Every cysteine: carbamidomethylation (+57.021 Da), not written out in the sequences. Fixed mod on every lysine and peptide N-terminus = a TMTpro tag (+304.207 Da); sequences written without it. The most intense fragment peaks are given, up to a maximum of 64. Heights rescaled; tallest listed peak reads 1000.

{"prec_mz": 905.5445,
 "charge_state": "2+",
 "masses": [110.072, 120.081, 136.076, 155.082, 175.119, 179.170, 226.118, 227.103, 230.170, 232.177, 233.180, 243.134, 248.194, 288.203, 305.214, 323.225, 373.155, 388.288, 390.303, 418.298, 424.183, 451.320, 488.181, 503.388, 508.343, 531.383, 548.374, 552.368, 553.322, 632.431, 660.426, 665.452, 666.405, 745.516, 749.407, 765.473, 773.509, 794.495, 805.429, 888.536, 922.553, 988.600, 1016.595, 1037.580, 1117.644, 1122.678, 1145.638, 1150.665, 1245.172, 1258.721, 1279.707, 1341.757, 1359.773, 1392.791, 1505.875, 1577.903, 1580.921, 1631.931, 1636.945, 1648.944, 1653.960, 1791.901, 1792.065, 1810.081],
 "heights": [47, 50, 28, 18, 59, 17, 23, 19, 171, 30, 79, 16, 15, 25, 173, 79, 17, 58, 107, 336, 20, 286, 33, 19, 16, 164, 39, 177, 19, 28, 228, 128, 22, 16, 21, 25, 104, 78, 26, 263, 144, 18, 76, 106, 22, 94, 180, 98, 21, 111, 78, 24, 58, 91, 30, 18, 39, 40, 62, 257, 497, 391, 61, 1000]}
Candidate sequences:
  LLELDQELTK	0.99
Calculated monoisotopic mass: 1809.0745 Da | Precursor error: -0.0 ppm | Explained intensity: 63% | Cleavages seen: 9 of 9 | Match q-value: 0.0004 | Protein match: DNA repair protein RAD50 (LOC103067205, A0A9F2RC23) | Taxon: Python bivittatus | Precursor neutral mass: 1809.074 Da | Order not shown by the fragments: none
Ion assignments: 451.320 is y1, 552.368 is y2, 665.452 is y3, 794.495 is y4, 922.553 is y5, 1037.580 is y6, 1150.665 is y7, 1279.707 is y8, 1392.791 is y9, 418.298 is b1, 531.383 is b2, 660.426 is b3, 773.509 is b4, 888.536 is b5, 1016.595 is b6, 1145.638 is b7, 1258.721 is b8, 1359.773 is b9, 1341.757 is b9-H2O, 390.303 is a1, 503.388 is a2, 632.431 is a3, 745.516 is a4, 988.600 is a6, 1117.644 is a7, 1810.081 is prec, 243.134 is internal-LE, 305.214 is tag ion

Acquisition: The sample material stems from Python bivittatus. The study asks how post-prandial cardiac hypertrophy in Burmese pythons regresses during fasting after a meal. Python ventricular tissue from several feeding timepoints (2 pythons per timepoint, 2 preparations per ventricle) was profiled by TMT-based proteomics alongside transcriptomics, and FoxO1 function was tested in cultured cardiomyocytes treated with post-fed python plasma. Recorded for this sample: material: heart ventricle tissue; mixed: pooled feeding timepoints (TMT multiplex). Digestion protease: trypsin. The instrument was Q Exactive HF-X. Multiply charged fragments may be listed at their singly charged m/z, since the data were charge-deconvoluted.